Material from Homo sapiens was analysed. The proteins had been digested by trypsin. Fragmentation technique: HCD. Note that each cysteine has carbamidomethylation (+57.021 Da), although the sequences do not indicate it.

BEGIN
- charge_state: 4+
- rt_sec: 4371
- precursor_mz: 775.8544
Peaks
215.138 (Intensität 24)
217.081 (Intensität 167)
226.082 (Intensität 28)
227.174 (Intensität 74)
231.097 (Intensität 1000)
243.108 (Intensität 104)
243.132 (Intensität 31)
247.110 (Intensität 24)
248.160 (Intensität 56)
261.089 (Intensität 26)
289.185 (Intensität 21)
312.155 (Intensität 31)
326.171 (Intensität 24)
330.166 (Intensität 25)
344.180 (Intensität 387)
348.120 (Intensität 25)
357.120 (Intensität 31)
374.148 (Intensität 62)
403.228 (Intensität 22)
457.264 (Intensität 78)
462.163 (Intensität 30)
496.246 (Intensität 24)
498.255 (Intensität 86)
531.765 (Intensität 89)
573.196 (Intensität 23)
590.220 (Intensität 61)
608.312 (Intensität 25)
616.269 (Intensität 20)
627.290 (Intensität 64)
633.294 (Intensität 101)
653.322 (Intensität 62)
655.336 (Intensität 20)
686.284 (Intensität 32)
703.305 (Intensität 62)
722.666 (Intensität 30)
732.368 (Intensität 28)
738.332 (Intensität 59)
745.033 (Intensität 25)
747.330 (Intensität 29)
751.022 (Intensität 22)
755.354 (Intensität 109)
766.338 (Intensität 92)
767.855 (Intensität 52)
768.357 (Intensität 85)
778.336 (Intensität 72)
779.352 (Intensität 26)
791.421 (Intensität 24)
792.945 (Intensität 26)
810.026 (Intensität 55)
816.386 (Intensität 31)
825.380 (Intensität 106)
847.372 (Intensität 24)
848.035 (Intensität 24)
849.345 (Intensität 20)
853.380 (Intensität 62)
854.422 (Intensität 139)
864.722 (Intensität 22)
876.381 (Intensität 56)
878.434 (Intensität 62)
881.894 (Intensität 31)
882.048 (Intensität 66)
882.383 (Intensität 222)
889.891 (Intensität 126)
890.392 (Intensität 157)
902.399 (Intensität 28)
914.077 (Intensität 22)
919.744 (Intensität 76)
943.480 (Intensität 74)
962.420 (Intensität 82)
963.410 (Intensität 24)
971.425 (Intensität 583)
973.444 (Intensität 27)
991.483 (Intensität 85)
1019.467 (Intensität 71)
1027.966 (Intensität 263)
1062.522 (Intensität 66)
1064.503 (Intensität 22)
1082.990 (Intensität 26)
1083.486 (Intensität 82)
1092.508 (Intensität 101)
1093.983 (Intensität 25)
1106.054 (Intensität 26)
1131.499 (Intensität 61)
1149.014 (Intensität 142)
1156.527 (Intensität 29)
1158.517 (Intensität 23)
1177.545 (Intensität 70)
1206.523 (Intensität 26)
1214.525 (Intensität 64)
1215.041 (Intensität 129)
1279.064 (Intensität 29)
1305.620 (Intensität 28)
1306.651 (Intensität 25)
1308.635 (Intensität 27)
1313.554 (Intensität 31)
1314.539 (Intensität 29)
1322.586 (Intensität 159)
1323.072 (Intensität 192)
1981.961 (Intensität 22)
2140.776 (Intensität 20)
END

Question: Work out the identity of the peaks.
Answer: int. EI-CO = 215.138, int. SE = 217.081, int. II = 227.174, b2 = 231.097, int. NQ = 243.108, int. EI = 243.132, y2 = 248.160, int. EM = 261.089, int. ISE-H2O = 312.155, b3-H2O = 326.171, int. ISE = 330.166, b3 = 344.180, int. SEM = 348.120, int. MNQ = 374.148, b4 = 457.264, int. SEMN = 462.163, y8++ = 496.246, y4 = 498.255, y9++ = 531.765, y5 = 627.290, y11++ = 653.322, b6-H2O = 655.336, y6-NH3 = 738.332, y6 = 755.354, y19+++ = 766.338, y13++ = 767.855, y13++ isotope = 768.357, y20+++ = 810.026, y14++ = 825.380, y7 = 854.422, y22+++ = 882.048, y15++ = 889.891, y15++ isotope = 890.392, y23+++ = 919.744, b16++ = 962.420, y16++ = 971.425, y8 = 991.483, y17++ = 1027.966, y9 = 1062.522, y18-H2O++ = 1082.990, y18-NH3++ = 1083.486, y19++ = 1149.014, y10 = 1177.545, y20++ = 1214.525, y21++ = 1279.064, y11 = 1305.620, y22-H2O++ = 1313.554, y22++ = 1322.586

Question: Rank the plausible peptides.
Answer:
1. TEIISEMNQIYEDNDKDAHVQESYTK (prob. 0.99)